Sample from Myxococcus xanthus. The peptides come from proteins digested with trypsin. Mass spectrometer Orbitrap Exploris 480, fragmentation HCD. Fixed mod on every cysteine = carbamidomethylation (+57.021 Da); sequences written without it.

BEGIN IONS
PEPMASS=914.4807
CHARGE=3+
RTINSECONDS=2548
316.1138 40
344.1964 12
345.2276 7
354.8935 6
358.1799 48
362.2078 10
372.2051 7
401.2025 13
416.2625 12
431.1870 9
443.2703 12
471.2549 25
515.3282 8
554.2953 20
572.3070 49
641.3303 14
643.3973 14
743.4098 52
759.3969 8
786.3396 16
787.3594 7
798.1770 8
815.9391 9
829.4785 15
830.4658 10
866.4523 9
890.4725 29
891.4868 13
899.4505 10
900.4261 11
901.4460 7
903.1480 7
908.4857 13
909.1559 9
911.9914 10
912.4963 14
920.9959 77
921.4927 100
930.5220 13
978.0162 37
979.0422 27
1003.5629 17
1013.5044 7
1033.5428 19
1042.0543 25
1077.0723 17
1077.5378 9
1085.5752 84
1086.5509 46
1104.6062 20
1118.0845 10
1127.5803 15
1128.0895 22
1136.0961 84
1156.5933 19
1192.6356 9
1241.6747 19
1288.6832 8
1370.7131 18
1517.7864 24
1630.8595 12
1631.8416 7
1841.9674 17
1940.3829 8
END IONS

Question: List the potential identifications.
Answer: [-17.0265]-QVFLTSQNPLLFEHTLFPSAEALR
Conf.: 0.99

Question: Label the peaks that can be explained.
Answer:
FLT-H2O internal: 344.1964
b3: 358.1799
FLT internal: 362.2078
y7++: 372.2051
TSQN internal: 431.1870
b4: 471.2549
b5-H2O: 554.2953
b5: 572.3070
b6-H2O: 641.3303
y7: 743.4098
y13++: 759.3969
y14++: 815.9391
y8: 890.4725
b8: 901.4460
precursor-H2O+++: 908.4857
y16-H2O++: 911.9914
y16-NH3++: 912.4963
y16++: 920.9959
y16++ 13C: 921.4927
y17++: 978.0162
y9: 1003.5629
y18-NH3++: 1033.5428
y18++: 1042.0543
y19-NH3++: 1077.0723
y19++: 1085.5752
y10: 1104.6062
b20++: 1127.5803
b20++ 13C: 1128.0895
y20++: 1136.0961
y21++: 1192.6356
y11: 1241.6747
y12: 1370.7131
y13: 1517.7864
y14: 1630.8595

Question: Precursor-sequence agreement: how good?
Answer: Taking 914.4814 as the calculated m/z, the error equals -0.8 ppm.

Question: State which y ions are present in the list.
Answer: y7, y8, y9, y10, y11, y12, y13, y14, y16, y17, y18, y19, y20 and y21.

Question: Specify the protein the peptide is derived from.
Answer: ATPase AAA-type core domain-containing protein (BHS09_31140, A0AAE6G4Z9), residues 397 to 420; number of other genes with the same peptide: 1.

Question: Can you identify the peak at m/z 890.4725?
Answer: m/z 890.4725 is y8: the last 8 residues (FPSAEALR), charge 1+.